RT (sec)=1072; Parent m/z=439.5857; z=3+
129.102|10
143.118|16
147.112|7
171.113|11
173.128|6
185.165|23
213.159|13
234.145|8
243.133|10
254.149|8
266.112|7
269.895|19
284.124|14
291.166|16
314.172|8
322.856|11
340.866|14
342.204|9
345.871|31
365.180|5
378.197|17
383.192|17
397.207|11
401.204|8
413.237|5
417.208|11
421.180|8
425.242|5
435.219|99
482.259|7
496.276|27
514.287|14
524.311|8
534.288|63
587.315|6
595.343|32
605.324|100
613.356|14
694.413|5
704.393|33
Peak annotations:
  147.112 y1 +K
  234.145 y2 +S
  291.166 y3 +G
  378.197 y4 +S
  435.219 y5 +G
  534.288 y6 +V
  605.324 y7 +A
  704.393 y8 +V
  213.159 b2 +VL
  342.204 b3 +Q[Deamidated]
  413.237 b4 +A
  514.287 b5 +T
  613.356 b6 +V
  129.102 y1-H2O
  417.208 y5-H2O
  587.315 y7-H2O
  496.276 b5-H2O
  595.343 b6-H2O
  694.413 b7-H2O
  185.165 a2
  143.118 internal VA-CO
  171.113 internal VA
  243.133 internal LQ[Deamidated]
  314.172 internal LQ[Deamidated]A
  401.204 internal Q[Deamidated]ATV
Plausible peptides: {"VLQ[Deamidated]ATVVAVGSGSK": 0.99}
PTMs: deamidation on Q3 | Molecular formula: C57H101N15O20 | Error: +0.4 ppm | Bond coverage: 12 of 13 | From protein: 10 kDa heat shock protein, mitochondrial (HSPE1, P61604) | Protein positions: 41-54 | Protein's organism: Homo sapiens | Precursor neutral mass: 1315.735 Da | Order taken from the database: V1-L2

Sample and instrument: The sample under study is from Homo sapiens. Experimental condition: run type: fraction series; strain: HEK293; material: cells; fraction: 20. Digestion enzyme: trypsin. Method used for fragmentation: HCD.